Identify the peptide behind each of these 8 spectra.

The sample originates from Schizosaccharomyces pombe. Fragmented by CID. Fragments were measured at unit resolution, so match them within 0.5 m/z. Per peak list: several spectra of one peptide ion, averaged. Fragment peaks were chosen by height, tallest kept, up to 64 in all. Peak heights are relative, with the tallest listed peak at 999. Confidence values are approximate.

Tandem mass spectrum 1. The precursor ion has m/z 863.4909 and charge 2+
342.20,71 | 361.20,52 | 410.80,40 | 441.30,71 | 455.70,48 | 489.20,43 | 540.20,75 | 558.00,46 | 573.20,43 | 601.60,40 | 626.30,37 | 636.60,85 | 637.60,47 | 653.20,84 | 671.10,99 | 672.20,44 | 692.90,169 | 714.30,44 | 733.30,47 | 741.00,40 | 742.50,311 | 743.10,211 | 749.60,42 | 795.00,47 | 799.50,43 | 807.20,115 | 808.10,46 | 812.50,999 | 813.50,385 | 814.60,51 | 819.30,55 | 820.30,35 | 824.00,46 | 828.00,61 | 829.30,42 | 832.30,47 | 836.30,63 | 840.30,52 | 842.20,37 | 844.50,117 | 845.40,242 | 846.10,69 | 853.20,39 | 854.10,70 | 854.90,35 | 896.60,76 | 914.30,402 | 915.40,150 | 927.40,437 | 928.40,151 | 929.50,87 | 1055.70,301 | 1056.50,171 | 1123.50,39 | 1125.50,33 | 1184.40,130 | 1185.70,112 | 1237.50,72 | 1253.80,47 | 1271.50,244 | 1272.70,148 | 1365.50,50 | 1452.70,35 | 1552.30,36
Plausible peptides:
  IEVISEKDPILQSVR (0.99)
Elemental formula: C76H132N20O25
Calculated mass: 1724.9672 Da
Interpreted peaks:
342.20,71 b3 | 361.20,52 y3 | 410.80,40 ? | 441.30,71 ? | 455.70,48 ? | 489.20,43 y4 | 540.20,75 ? | 558.00,46 ? | 573.20,43 ? | 601.60,40 ? | 626.30,37 ? | 636.60,85 y11++ | 637.60,47 ? | 653.20,84 b6-H2O | 671.10,99 b6 | 672.20,44 b6 isotope | 692.90,169 y12++ | 714.30,44 ? | 733.30,47 ? | 741.00,40 ? | 742.50,311 y13++ | 743.10,211 ? | 749.60,42 ? | 795.00,47 ? | 799.50,43 ? | 807.20,115 y14++ | 808.10,46 ? | 812.50,999 y7 | 813.50,385 y7 isotope | 814.60,51 ? | 819.30,55 ? | 820.30,35 ? | 824.00,46 ? | 828.00,61 ? | 829.30,42 ? | 832.30,47 ? | 836.30,63 ? | 840.30,52 ? | 842.20,37 ? | 844.50,117 ? | 845.40,242 ? | 846.10,69 ? | 853.20,39 ? | 854.10,70 ? | 854.90,35 ? | 896.60,76 ? | 914.30,402 b8 | 915.40,150 b8 isotope | 927.40,437 y8 | 928.40,151 y8 isotope | 929.50,87 ? | 1055.70,301 y9 | 1056.50,171 y9 isotope | 1123.50,39 ? | 1125.50,33 ? | 1184.40,130 y10 | 1185.70,112 ? | 1237.50,72 b11 | 1253.80,47 ? | 1271.50,244 y11 | 1272.70,148 y11 isotope | 1365.50,50 b12 | 1452.70,35 b13 | 1552.30,36 ?

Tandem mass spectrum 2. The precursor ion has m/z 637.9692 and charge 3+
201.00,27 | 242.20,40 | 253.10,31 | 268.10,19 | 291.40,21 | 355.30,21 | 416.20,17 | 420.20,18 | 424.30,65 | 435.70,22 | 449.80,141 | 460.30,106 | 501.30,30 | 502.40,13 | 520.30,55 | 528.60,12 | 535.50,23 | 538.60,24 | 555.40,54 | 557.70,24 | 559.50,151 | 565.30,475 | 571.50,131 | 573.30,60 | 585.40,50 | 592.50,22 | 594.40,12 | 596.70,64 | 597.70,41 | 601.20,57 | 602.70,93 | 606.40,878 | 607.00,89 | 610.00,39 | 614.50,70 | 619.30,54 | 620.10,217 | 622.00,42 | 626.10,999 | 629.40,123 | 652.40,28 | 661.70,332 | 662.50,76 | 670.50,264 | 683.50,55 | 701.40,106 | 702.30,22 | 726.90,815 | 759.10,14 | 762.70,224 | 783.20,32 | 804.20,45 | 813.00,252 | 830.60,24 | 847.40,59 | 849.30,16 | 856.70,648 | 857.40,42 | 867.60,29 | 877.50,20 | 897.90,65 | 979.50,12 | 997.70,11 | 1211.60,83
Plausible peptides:
  AESTAIQPSEPHDVDTSK (0.90)
Elemental formula: C79H126N22O33
Calculated mass: 1910.8858 Da
Interpreted peaks:
201.00,27 b2 | 242.20,40 ? | 253.10,31 ? | 268.10,19 ? | 291.40,21 ? | 355.30,21 ? | 416.20,17 ? | 420.20,18 ? | 424.30,65 ? | 435.70,22 ? | 449.80,141 y8++ | 460.30,106 b5 | 501.30,30 ? | 502.40,13 ? | 520.30,55 ? | 528.60,12 ? | 535.50,23 ? | 538.60,24 ? | 555.40,54 b6-H2O | 557.70,24 y10++ | 559.50,151 ? | 565.30,475 ? | 571.50,131 y16+++ | 573.30,60 b6 | 585.40,50 ? | 592.50,22 ? | 594.40,12 ? | 596.70,64 ? | 597.70,41 ? | 601.20,57 ? | 602.70,93 ? | 606.40,878 y11++ | 607.00,89 ? | 610.00,39 ? | 614.50,70 ? | 619.30,54 ? | 620.10,217 ? | 622.00,42 ? | 626.10,999 ? | 629.40,123 ? | 652.40,28 ? | 661.70,332 ? | 662.50,76 ? | 670.50,264 y12++ | 683.50,55 ? | 701.40,106 b7 | 702.30,22 b7 isotope | 726.90,815 y13++ | 759.10,14 ? | 762.70,224 y14++ | 783.20,32 ? | 804.20,45 ? | 813.00,252 y15++ | 830.60,24 ? | 847.40,59 y16-H2O++ | 849.30,16 ? | 856.70,648 y16++ | 857.40,42 ? | 867.60,29 ? | 877.50,20 ? | 897.90,65 ? | 979.50,12 ? | 997.70,11 ? | 1211.60,83 y11

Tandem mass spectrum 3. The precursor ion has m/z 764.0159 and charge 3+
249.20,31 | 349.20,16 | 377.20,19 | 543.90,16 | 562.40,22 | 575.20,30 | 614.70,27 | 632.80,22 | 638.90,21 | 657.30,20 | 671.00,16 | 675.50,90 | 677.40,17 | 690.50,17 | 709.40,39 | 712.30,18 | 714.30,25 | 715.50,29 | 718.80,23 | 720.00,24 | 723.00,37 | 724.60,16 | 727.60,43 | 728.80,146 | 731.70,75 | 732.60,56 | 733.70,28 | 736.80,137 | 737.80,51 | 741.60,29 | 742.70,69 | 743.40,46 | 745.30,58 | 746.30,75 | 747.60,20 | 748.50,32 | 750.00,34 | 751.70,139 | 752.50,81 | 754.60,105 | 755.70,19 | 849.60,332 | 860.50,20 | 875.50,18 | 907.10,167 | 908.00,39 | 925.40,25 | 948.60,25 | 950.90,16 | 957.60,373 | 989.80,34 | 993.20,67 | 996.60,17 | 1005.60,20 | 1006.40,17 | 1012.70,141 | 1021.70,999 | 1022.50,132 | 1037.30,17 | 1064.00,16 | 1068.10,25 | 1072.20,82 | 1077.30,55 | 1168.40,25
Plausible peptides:
  FTGATDPLM[Oxidation]TAYNESIHYDK (0.99)
Elemental formula: C101H148N24O35S
Calculated mass: 2289.0260 Da
Interpreted peaks:
249.20,31 b2 | 349.20,16 ? | 377.20,19 ? | 543.90,16 ? | 562.40,22 y4 | 575.20,30 b6-H2O | 614.70,27 ? | 632.80,22 ? | 638.90,21 ? | 657.30,20 y5-H2O | 671.00,16 ? | 675.50,90 y5 | 677.40,17 ? | 690.50,17 ? | 709.40,39 ? | 712.30,18 ? | 714.30,25 ? | 715.50,29 ? | 718.80,23 ? | 720.00,24 ? | 723.00,37 ? | 724.60,16 ? | 727.60,43 ? | 728.80,146 ? | 731.70,75 ? | 732.60,56 ? | 733.70,28 ? | 736.80,137 ? | 737.80,51 ? | 741.60,29 ? | 742.70,69 ? | 743.40,46 ? | 745.30,58 ? | 746.30,75 ? | 747.60,20 ? | 748.50,32 ? | 750.00,34 ? | 751.70,139 ? | 752.50,81 ? | 754.60,105 ? | 755.70,19 ? | 849.60,332 y14++ | 860.50,20 ? | 875.50,18 ? | 907.10,167 y15++ | 908.00,39 ? | 925.40,25 ? | 948.60,25 ? | 950.90,16 ? | 957.60,373 y16++ | 989.80,34 ? | 993.20,67 y17++ | 996.60,17 ? | 1005.60,20 ? | 1006.40,17 ? | 1012.70,141 y18-H2O++ | 1021.70,999 y18++ | 1022.50,132 ? | 1037.30,17 ? | 1064.00,16 ? | 1068.10,25 ? | 1072.20,82 y19++ | 1077.30,55 ? | 1168.40,25 y9

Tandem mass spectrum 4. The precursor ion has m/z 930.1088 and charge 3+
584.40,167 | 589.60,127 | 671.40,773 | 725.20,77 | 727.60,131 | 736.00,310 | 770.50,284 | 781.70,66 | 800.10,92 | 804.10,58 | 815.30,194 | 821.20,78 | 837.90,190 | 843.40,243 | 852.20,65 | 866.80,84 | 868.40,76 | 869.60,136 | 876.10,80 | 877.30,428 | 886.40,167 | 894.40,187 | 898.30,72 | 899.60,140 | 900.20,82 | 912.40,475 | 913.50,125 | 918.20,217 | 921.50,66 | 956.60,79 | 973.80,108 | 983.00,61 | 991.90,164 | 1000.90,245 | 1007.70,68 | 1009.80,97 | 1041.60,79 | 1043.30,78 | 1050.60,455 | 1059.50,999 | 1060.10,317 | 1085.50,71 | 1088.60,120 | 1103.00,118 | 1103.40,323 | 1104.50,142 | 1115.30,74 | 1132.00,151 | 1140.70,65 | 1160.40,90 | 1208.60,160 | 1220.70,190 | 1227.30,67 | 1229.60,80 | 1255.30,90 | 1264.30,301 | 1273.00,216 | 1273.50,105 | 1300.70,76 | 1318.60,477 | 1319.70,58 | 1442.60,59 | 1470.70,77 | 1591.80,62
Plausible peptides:
  DQSPVSESSSVGGTSPATASSVVSPNEPK (0.90)
Elemental formula: C114H186N32O49
Calculated mass: 2787.3046 Da
Interpreted peaks:
584.40,167 y5 | 589.60,127 ? | 671.40,773 y6 | 725.20,77 ? | 727.60,131 ? | 736.00,310 y15++ | 770.50,284 y7 | 781.70,66 ? | 800.10,92 ? | 804.10,58 ? | 815.30,194 y17++ | 821.20,78 ? | 837.90,190 b18++ | 843.40,243 y18++ | 852.20,65 ? | 866.80,84 ? | 868.40,76 ? | 869.60,136 y8 | 876.10,80 ? | 877.30,428 ? | 886.40,167 ? | 894.40,187 ? | 898.30,72 ? | 899.60,140 ? | 900.20,82 ? | 912.40,475 ? | 913.50,125 ? | 918.20,217 ? | 921.50,66 ? | 956.60,79 y9 | 973.80,108 ? | 983.00,61 ? | 991.90,164 ? | 1000.90,245 ? | 1007.70,68 ? | 1009.80,97 ? | 1041.60,79 ? | 1043.30,78 ? | 1050.60,455 b23-H2O++ | 1059.50,999 b23++ | 1060.10,317 ? | 1085.50,71 b11-H2O | 1088.60,120 ? | 1103.00,118 b24++ | 1103.40,323 ? | 1104.50,142 ? | 1115.30,74 ? | 1132.00,151 y24++ | 1140.70,65 ? | 1160.40,90 ? | 1208.60,160 b26++ | 1220.70,190 y26-H2O++ | 1227.30,67 ? | 1229.60,80 y26++ | 1255.30,90 ? | 1264.30,301 b27-H2O++ or y27-H2O++ | 1273.00,216 b27++ or y27++ | 1273.50,105 ? | 1300.70,76 b14-H2O | 1318.60,477 b14 | 1319.70,58 b14 isotope | 1442.60,59 ? | 1470.70,77 y15 | 1591.80,62 ?

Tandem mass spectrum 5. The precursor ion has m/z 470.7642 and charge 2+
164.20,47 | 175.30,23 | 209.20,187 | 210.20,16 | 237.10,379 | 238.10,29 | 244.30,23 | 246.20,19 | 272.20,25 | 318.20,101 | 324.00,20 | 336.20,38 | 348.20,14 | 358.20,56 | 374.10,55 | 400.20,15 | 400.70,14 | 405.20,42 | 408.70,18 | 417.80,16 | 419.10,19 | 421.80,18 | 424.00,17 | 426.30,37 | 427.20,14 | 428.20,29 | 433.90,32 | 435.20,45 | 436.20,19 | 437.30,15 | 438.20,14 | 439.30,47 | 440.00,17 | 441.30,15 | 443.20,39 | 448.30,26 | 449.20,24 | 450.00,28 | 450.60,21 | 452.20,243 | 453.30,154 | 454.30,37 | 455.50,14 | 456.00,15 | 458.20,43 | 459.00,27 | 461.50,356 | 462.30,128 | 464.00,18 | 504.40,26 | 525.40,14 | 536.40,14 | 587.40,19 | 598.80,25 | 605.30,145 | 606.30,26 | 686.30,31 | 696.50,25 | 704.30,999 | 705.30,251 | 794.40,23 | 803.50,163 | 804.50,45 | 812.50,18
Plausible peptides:
  HVVTVGSGGK (0.99)
Elemental formula: C40H69N13O13
Calculated mass: 939.5138 Da
Interpreted peaks:
164.20,47 ? | 175.30,23 ? | 209.20,187 a2 | 210.20,16 ? | 237.10,379 b2 | 238.10,29 ? | 244.30,23 ? | 246.20,19 ? | 272.20,25 ? | 318.20,101 b3-H2O | 324.00,20 ? | 336.20,38 b3 | 348.20,14 ? | 358.20,56 ? | 374.10,55 ? | 400.20,15 ? | 400.70,14 ? | 405.20,42 y5 | 408.70,18 ? | 417.80,16 ? | 419.10,19 ? | 421.80,18 ? | 424.00,17 ? | 426.30,37 ? | 427.20,14 ? | 428.20,29 ? | 433.90,32 ? | 435.20,45 ? | 436.20,19 ? | 437.30,15 ? | 438.20,14 ? | 439.30,47 ? | 440.00,17 ? | 441.30,15 ? | 443.20,39 ? | 448.30,26 ? | 449.20,24 ? | 450.00,28 ? | 450.60,21 ? | 452.20,243 ? | 453.30,154 ? | 454.30,37 ? | 455.50,14 ? | 456.00,15 ? | 458.20,43 ? | 459.00,27 ? | 461.50,356 p-H2O++ | 462.30,128 ? | 464.00,18 ? | 504.40,26 y6 | 525.40,14 ? | 536.40,14 ? | 587.40,19 ? | 598.80,25 ? | 605.30,145 y7 | 606.30,26 y7 isotope | 686.30,31 y8-H2O | 696.50,25 ? | 704.30,999 y8 | 705.30,251 y8 isotope | 794.40,23 b9 | 803.50,163 y9 | 804.50,45 y9 isotope | 812.50,18 ?

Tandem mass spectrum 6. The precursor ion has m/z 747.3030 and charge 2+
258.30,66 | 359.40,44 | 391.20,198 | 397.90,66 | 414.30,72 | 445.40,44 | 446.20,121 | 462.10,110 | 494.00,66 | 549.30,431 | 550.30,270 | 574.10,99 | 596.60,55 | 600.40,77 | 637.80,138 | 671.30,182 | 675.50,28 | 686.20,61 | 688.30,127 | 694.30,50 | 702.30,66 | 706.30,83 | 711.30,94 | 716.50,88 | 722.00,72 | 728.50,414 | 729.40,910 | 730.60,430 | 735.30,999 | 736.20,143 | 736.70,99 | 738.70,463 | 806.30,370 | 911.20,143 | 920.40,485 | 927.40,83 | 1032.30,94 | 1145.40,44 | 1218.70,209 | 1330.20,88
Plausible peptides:
  DSENQNAGESADEK (0.99)
Elemental formula: C56H88N18O30
Calculated mass: 1492.5914 Da
Interpreted peaks:
258.30,66 ? | 359.40,44 y7-H2O++ | 391.20,198 y3 | 397.90,66 ? | 414.30,72 ? | 445.40,44 ? | 446.20,121 b4 | 462.10,110 y4 | 494.00,66 ? | 549.30,431 y5 | 550.30,270 ? | 574.10,99 b5 | 596.60,55 ? | 600.40,77 ? | 637.80,138 ? | 671.30,182 b6-NH3 | 675.50,28 ? | 686.20,61 ? | 688.30,127 b6 | 694.30,50 ? | 702.30,66 ? | 706.30,83 ? | 711.30,94 ? | 716.50,88 ? | 722.00,72 ? | 728.50,414 ? | 729.40,910 ? | 730.60,430 ? | 735.30,999 y7 | 736.20,143 y7 isotope | 736.70,99 ? | 738.70,463 p-H2O++ | 806.30,370 y8 | 911.20,143 ? | 920.40,485 y9 | 927.40,83 b9-H2O | 1032.30,94 b10 | 1145.40,44 y11-NH3 | 1218.70,209 ? | 1330.20,88 ?

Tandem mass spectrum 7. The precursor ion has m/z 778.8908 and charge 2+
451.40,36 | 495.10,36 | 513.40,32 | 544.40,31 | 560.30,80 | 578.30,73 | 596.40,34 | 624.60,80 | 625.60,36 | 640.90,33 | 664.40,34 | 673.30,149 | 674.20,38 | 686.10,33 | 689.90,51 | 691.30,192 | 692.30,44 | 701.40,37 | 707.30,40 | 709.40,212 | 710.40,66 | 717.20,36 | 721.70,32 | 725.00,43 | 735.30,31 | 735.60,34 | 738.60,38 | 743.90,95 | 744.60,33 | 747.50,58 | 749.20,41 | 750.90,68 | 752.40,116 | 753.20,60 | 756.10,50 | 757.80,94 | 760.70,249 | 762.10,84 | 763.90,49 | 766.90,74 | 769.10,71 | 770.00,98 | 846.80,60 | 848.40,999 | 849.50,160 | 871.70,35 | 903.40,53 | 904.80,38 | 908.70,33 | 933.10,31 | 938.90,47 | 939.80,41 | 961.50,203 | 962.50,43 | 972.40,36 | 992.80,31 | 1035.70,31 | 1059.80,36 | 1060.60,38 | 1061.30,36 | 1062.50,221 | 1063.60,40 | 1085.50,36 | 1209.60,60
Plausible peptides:
  EFAFTLPNDAYIR (0.99)
Elemental formula: C73H105N17O21
Calculated mass: 1555.7671 Da
Interpreted peaks:
451.40,36 ? | 495.10,36 ? | 513.40,32 ? | 544.40,31 ? | 560.30,80 ? | 578.30,73 b5-H2O | 596.40,34 ? | 624.60,80 ? | 625.60,36 ? | 640.90,33 ? | 664.40,34 ? | 673.30,149 ? | 674.20,38 ? | 686.10,33 ? | 689.90,51 ? | 691.30,192 b6-H2O | 692.30,44 b6-H2O isotope | 701.40,37 ? | 707.30,40 ? | 709.40,212 b6 | 710.40,66 b6 isotope | 717.20,36 ? | 721.70,32 ? | 725.00,43 ? | 735.30,31 ? | 735.60,34 ? | 738.60,38 ? | 743.90,95 ? | 744.60,33 ? | 747.50,58 ? | 749.20,41 ? | 750.90,68 ? | 752.40,116 ? | 753.20,60 ? | 756.10,50 ? | 757.80,94 ? | 760.70,249 ? | 762.10,84 ? | 763.90,49 ? | 766.90,74 ? | 769.10,71 ? | 770.00,98 p-H2O++ | 846.80,60 ? | 848.40,999 y7 | 849.50,160 y7 isotope | 871.70,35 ? | 903.40,53 b8-NH3 | 904.80,38 ? | 908.70,33 ? | 933.10,31 ? | 938.90,47 ? | 939.80,41 ? | 961.50,203 y8 | 962.50,43 y8 isotope | 972.40,36 ? | 992.80,31 ? | 1035.70,31 ? | 1059.80,36 ? | 1060.60,38 ? | 1061.30,36 ? | 1062.50,221 y9 | 1063.60,40 y9 isotope | 1085.50,36 ? | 1209.60,60 y10

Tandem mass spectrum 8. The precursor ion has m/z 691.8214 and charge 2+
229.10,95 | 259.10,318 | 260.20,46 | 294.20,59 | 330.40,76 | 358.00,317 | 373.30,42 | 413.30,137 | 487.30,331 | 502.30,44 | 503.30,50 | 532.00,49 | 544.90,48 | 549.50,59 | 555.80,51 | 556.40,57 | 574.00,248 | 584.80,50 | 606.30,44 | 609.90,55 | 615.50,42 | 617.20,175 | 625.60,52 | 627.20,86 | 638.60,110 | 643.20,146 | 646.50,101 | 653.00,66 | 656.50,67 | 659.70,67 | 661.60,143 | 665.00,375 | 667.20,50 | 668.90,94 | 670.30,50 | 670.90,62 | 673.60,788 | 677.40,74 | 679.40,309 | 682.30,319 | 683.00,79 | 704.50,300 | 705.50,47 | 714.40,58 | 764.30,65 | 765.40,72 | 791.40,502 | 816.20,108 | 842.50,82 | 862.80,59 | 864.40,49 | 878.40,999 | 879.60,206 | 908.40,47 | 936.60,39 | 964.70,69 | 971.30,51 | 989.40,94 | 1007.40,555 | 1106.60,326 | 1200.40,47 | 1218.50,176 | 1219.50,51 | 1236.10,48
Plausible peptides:
  EM[Oxidation]VESSSDEILK (0.99)
Elemental formula: C56H95N13O25S
Calculated mass: 1381.6283 Da
Interpreted peaks:
229.10,95 ? | 259.10,318 b2-H2O | 260.20,46 ? | 294.20,59 ? | 330.40,76 ? | 358.00,317 b3-H2O | 373.30,42 y3 | 413.30,137 ? | 487.30,331 b4-H2O | 502.30,44 y4 | 503.30,50 ? | 532.00,49 ? | 544.90,48 ? | 549.50,59 ? | 555.80,51 ? | 556.40,57 ? | 574.00,248 b5-H2O | 584.80,50 ? | 606.30,44 ? | 609.90,55 ? | 615.50,42 ? | 617.20,175 y5 | 625.60,52 ? | 627.20,86 y11++ | 638.60,110 ? | 643.20,146 ? | 646.50,101 ? | 653.00,66 ? | 656.50,67 ? | 659.70,67 ? | 661.60,143 ? | 665.00,375 ? | 667.20,50 ? | 668.90,94 ? | 670.30,50 ? | 670.90,62 ? | 673.60,788 ? | 677.40,74 ? | 679.40,309 b6 | 682.30,319 ? | 683.00,79 p-H2O++ | 704.50,300 y6 | 705.50,47 y6 isotope | 714.40,58 ? | 764.30,65 ? | 765.40,72 ? | 791.40,502 y7 | 816.20,108 ? | 842.50,82 ? | 862.80,59 ? | 864.40,49 ? | 878.40,999 y8 | 879.60,206 y8 isotope | 908.40,47 ? | 936.60,39 ? | 964.70,69 ? | 971.30,51 ? | 989.40,94 y9-H2O | 1007.40,555 y9 | 1106.60,326 y10 | 1200.40,47 ? | 1218.50,176 b11-H2O | 1219.50,51 b11-H2O isotope | 1236.10,48 ?